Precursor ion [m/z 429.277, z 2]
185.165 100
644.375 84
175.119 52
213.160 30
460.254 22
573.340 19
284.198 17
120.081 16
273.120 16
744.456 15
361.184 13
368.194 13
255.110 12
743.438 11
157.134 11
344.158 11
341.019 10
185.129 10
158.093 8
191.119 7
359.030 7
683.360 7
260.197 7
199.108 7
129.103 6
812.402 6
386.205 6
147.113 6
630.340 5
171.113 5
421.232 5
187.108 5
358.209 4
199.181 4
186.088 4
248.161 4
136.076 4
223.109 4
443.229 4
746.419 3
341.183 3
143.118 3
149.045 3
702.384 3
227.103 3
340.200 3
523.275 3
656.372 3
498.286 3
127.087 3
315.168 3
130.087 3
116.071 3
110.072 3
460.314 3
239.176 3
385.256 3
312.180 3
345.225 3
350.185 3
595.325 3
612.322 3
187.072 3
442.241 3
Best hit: LVANSLIK
Posterior probability: 0.99
Also possible: nothing close
Formula: C39H72N10O11
Backbone bonds with an ion: 6 of 7
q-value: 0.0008
Protein: Probable serine protease HtrA1 (htrA1, O06291)
Taxon: Mycobacterium tuberculosis
Residues whose order the peaks leave open: S5-L6
Peak assignments: 129.103 (y1-H2O), 130.087 (y1-NH3), 147.113 (y1), 185.165 (a2), 213.160 (b2), 255.110 (internal ANS-H2O), 260.197 (y2), 273.120 (internal ANS), 284.198 (b3), 315.168 (internal NSL), 386.205 (internal ANSL), 460.314 (y4), 744.456 (y7)
Looks chimeric with: LVALVADR, 2+, precursor 428.77. Ions: 175.119 (y1), 361.184 (y3), 460.254 (y4), 573.340 (y5), 644.375 (y6), 743.438 (y7)

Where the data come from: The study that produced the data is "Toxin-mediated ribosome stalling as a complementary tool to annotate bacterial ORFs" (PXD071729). The sample was taken from Mycobacterium tuberculosis H37Rv. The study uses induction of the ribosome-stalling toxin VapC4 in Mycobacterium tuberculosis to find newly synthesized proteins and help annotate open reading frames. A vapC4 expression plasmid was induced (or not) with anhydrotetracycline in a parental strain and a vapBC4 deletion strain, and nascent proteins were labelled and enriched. Protease used: trypsin. Acquisition was done on Orbitrap Eclipse.